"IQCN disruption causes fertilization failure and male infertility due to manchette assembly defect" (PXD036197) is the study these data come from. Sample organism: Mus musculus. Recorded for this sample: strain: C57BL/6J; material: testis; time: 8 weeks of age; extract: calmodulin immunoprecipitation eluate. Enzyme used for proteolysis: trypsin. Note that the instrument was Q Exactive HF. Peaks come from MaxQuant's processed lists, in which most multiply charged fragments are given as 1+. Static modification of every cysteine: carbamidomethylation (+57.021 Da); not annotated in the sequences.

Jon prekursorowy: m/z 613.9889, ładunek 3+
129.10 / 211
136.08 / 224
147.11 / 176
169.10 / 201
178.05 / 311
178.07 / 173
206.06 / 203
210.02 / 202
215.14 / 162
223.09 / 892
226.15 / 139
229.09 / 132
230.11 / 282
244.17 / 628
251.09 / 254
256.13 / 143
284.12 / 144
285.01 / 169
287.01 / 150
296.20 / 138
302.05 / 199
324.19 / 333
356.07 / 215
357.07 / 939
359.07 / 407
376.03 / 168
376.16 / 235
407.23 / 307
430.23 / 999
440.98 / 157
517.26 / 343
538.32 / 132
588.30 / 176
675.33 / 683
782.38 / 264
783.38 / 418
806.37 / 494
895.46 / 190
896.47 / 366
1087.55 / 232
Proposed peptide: (pyro)-QIVLTQSPAIMSASPGEK
Match confidence: moderate, 70%
Alternative assignments: (pyro)-QIVLTQSPALMSASPGEK (very weak, 30%)
Neutral mass: 1838.945 Da
Matched peaks (top candidate):
129.10 / 211 "y1-H2O"
136.08 / 224 "unassigned"
147.11 / 176 "y1"
169.10 / 201 "unassigned"
178.05 / 311 "unassigned"
178.07 / 173 "unassigned"
206.06 / 203 "unassigned"
210.02 / 202 "unassigned"
215.14 / 162 "unassigned"
223.09 / 892 "unassigned"
226.15 / 139 "unassigned"
229.09 / 132 "unassigned"
230.11 / 282 "unassigned"
244.17 / 628 "unassigned"
251.09 / 254 "unassigned"
256.13 / 143 "internal SPA"
284.12 / 144 "internal PGE"
285.01 / 169 "unassigned"
287.01 / 150 "unassigned"
296.20 / 138 "a3"
302.05 / 199 "unassigned"
324.19 / 333 "b3"
356.07 / 215 "unassigned"
357.07 / 939 "unassigned"
359.07 / 407 "unassigned"
376.03 / 168 "unassigned"
376.16 / 235 "unassigned"
407.23 / 307 "unassigned"
430.23 / 999 "y4"
440.98 / 157 "unassigned"
517.26 / 343 "y5"
538.32 / 132 "b5"
588.30 / 176 "y6"
675.33 / 683 "y7"
782.38 / 264 "unassigned"
783.38 / 418 "unassigned"
806.37 / 494 "y8"
895.46 / 190 "unassigned"
896.47 / 366 "unassigned"
1087.55 / 232 "y11"